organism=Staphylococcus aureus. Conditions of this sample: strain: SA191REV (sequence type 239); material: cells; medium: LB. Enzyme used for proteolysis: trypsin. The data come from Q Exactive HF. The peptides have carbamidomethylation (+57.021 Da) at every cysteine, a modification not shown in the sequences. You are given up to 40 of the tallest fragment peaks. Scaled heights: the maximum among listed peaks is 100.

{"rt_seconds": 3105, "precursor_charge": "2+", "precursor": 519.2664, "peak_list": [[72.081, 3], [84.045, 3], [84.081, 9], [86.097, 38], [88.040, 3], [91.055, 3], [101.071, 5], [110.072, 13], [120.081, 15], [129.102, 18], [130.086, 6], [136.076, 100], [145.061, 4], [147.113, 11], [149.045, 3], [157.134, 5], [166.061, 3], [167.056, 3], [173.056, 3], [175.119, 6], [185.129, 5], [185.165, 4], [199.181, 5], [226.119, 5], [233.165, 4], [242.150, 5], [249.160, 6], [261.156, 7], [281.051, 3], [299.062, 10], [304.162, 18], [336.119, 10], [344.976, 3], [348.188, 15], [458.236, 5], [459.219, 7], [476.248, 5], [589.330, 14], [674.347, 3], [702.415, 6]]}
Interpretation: N[Deamidated]GYILQSNK (0.98)
Theoretical neutral mass: 1036.5189 Da
Mass error: -0.7 ppm
Cleavages seen: 7 of 8
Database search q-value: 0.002
Measured neutral mass: 1036.518 Da
Explained peaks: 84.045 imm Q-NH3, 84.081 imm K-NH3, 86.097 imm L/I, 88.040 a1, 101.071 imm Q, 129.102 y1-H2O, 130.086 y1-NH3, 136.076 imm Y, 145.061 a2, 147.113 y1, 173.056 b2, 242.150 int LQ, 261.156 y2, 336.119 b3, 348.188 y3, 458.236 y4-H2O, 459.219 y4-NH3, 476.248 y4, 589.330 y5, 702.415 y6